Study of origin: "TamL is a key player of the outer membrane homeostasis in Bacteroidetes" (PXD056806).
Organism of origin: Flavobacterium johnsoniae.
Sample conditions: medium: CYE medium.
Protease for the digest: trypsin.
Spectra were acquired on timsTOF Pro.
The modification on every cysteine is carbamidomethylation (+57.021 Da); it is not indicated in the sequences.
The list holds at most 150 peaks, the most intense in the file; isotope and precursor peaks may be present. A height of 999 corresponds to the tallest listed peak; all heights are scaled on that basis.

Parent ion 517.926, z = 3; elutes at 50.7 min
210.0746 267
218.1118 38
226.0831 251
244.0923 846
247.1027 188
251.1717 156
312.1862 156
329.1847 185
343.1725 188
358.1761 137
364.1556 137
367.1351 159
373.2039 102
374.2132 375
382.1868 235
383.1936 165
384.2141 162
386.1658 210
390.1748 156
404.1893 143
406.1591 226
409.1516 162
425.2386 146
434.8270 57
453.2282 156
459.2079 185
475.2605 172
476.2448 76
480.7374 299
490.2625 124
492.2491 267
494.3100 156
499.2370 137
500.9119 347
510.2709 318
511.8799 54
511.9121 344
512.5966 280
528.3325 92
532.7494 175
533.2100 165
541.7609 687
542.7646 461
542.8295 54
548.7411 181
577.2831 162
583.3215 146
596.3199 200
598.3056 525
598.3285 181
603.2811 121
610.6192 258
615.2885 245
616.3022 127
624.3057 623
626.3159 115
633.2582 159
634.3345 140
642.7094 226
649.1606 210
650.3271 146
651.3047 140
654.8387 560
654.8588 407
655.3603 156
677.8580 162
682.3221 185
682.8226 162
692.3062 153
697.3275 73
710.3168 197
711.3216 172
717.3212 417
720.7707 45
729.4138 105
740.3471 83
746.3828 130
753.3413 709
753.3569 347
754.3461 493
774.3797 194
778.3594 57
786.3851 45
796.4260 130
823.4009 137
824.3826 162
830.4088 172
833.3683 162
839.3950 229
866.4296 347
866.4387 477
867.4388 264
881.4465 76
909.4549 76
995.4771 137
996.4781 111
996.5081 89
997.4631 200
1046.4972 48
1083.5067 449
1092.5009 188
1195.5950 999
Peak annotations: 373.2039: y(3), 510.2709: y(4), 624.3057: y(5), 753.3569: y(6), 866.4387: y(7), 995.4771: y(8), 541.7609: y(9)^2, 1195.5950: y(10), 598.3056: y(10)^2, 654.8387: y(11)^2, 244.0923: b(2), 492.2491: y(4)-H2O, 532.7494: y(9)-H2O^2, 226.0831: b(2)-H2O, 453.2282: b(4)-NH3, 329.1847: a(3), 459.2079: int(SELE), 867.4388: y(7) iso1, 996.4781: y(8) iso1
Suggested sequence: DQILSELENHPEK
Confidence in the match: 0.99
Close rivals: nothing close
Modified residues: none
Elemental formula: C66H106N18O25
Monoisotopic mass: 1550.7577 Da
Species: Flavobacterium johnsoniae
Precursor neutral mass: 1550.756 Da